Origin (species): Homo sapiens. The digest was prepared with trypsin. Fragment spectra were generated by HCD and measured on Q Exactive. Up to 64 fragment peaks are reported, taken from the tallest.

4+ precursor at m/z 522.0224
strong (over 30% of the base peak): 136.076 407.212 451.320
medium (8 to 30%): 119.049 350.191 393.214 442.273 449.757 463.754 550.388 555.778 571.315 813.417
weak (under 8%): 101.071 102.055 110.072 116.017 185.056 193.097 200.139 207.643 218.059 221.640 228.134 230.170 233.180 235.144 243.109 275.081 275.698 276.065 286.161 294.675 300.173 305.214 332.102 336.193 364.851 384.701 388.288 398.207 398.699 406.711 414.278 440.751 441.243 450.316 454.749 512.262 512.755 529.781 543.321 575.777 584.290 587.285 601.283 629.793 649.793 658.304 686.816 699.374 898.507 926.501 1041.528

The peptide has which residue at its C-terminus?
That is lysine (K).

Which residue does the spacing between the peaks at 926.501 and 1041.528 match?
Measured gap 115.027 versus residue mass 115.027: a match to aspartate (D).

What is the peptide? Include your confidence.
[+304.2071]-HEQNIDC[+57.0215]GGGYVK[+304.2071]
Chance of being right: 99%

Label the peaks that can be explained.
101.07 imm(Q), 102.06 imm(E), 110.07 imm(H), 136.08 imm(Y), 200.14 internal-NI-CO, 218.06 internal-C[+57.0215]G, 221.64 b1++, 228.13 internal-NI, 243.11 internal-QN, 275.08 internal-C[+57.0215]GG, 275.70 y2++, 276.07 internal-DC[+57.0215], 286.16 b2++, 305.21 tag ion, 332.10 internal-C[+57.0215]GGG, 350.19 b3++, 398.21 b4-H2O++, 398.70 b4-NH3++, 407.21 b4++, 414.28 a1, 442.27 b1, 451.32 y1, 454.75 b5-H2O++, 463.75 b5++, 512.26 b6-H2O++, 512.76 b6-NH3++, 543.32 a2, 550.39 y2, 571.32 b2, 601.28 b7++, 629.79 b8++, 649.79 b9-NH3++, 658.30 b9++, 686.82 b10++, 699.37 b3, 813.42 b4, 898.51 a5, 926.50 b5, 1041.53 b6